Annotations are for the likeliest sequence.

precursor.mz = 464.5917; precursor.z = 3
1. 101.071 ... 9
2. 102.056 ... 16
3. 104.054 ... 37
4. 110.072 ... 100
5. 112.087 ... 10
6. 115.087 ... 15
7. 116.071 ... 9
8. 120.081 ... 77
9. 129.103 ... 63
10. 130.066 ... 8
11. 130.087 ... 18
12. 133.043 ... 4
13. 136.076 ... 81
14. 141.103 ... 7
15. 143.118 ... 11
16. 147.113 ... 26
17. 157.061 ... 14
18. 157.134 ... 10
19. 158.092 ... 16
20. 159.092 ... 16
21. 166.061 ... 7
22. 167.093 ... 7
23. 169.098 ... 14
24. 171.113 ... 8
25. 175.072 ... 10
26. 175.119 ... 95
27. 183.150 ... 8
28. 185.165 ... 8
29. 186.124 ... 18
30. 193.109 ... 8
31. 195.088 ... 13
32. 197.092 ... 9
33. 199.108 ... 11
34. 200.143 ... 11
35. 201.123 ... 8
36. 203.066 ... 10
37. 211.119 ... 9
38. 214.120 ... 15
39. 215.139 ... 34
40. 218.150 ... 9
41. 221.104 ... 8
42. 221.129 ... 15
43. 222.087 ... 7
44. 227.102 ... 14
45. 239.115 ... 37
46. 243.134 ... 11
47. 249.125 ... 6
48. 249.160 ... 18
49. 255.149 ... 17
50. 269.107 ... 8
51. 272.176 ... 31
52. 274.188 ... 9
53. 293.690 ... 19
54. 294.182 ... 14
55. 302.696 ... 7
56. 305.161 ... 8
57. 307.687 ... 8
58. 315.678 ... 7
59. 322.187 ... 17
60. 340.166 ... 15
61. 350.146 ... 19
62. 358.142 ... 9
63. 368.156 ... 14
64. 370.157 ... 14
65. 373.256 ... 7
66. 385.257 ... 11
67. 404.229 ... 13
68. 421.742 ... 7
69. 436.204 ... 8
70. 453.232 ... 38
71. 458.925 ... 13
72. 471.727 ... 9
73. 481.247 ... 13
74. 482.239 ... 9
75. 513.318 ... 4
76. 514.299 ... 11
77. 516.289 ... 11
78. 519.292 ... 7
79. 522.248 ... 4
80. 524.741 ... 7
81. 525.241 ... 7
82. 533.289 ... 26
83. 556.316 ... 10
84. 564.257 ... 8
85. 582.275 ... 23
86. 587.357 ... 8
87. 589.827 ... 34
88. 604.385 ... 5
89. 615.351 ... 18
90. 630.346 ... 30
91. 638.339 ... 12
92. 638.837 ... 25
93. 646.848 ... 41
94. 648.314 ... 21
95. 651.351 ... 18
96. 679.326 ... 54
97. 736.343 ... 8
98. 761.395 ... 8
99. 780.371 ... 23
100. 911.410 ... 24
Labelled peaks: [(175.119, "y1"), (385.257, "y3"), (513.318, "y4"), (516.289, "y8²⁺"), (589.827, "y9²⁺"), (646.848, "y10²⁺"), (214.120, "b2"), (158.092, "y1-NH3"), (638.339, "y10-NH3²⁺"), (197.092, "b2-NH3"), (186.124, "a2"), (101.071, "Q immonium"), (112.087, "R-NH3 immonium"), (120.081, "F immonium")]
First choice: VNFTFNRQPLR (confident, 99%)
Mods: none; Elemental formula: C63H98N20O16; Precursor error: +4.5 ppm; Matched intensity: 21%; Bonds covered: 6 of 10; Source protein: Putative helicase MOV-10 (Mov10, P23249); Protein positions: 446-456; Neutral mass: 1390.753 Da; Residues whose order the peaks leave open: T4-R7, P9-L10
Likely interfering peptide: LETHMTPEMFR, 3+, precursor 464.56. Ions: b2 243.134, y2 322.187, y3 453.232, y4 582.275, y5 679.326, y6 780.371, y7 911.410

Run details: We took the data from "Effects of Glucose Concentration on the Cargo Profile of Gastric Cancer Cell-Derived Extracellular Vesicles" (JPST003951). Sample species: Mus musculus. The study asks how glucose availability shapes the cargo of extracellular vesicles released by gastric cancer cells. GAN-KP mouse gastric cancer cells were cultured in normal glucose, high glucose or long-term high glucose (a model of chronic diabetes), and EVs from the conditioned media were profiled by proteomics and transcriptomics. The sample: strain: GAN-KP gastric cancer cells; material: extracellular vesicles from conditioned medium. The proteins underwent trypsin digestion. Tandem mass spectra were obtained on Q Exactive.